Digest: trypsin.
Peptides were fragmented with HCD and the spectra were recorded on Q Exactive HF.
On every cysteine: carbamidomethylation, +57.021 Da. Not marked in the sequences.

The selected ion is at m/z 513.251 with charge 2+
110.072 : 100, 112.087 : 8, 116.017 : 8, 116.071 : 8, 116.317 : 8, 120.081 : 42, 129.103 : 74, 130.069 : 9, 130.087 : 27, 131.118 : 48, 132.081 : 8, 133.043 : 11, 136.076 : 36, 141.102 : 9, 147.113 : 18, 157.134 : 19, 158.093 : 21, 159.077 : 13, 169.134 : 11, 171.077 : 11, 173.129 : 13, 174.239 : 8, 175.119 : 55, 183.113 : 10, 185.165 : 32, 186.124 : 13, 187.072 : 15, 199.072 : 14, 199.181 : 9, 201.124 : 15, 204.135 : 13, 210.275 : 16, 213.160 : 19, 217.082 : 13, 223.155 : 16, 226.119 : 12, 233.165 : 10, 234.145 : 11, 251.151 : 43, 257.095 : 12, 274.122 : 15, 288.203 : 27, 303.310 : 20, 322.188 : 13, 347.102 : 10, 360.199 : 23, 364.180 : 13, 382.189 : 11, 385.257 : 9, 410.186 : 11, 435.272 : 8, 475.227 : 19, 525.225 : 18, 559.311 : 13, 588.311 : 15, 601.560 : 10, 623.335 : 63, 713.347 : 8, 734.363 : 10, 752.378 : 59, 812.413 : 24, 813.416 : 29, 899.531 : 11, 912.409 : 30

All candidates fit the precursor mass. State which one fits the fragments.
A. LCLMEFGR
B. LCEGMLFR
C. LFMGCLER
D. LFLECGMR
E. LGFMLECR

B - LCEGMLFR.

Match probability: 99%
Ion assignments: 175.119: y1; 322.188: y2; 435.272: y3; 623.335: y5; 752.378: y6; 912.409: y7; 274.122: b2; 158.093: y1-NH3; 734.363: y6-H2O; 347.102: internal CEG; 112.087: immonium R-NH3; 120.081: immonium F; 133.043: immonium C(cam)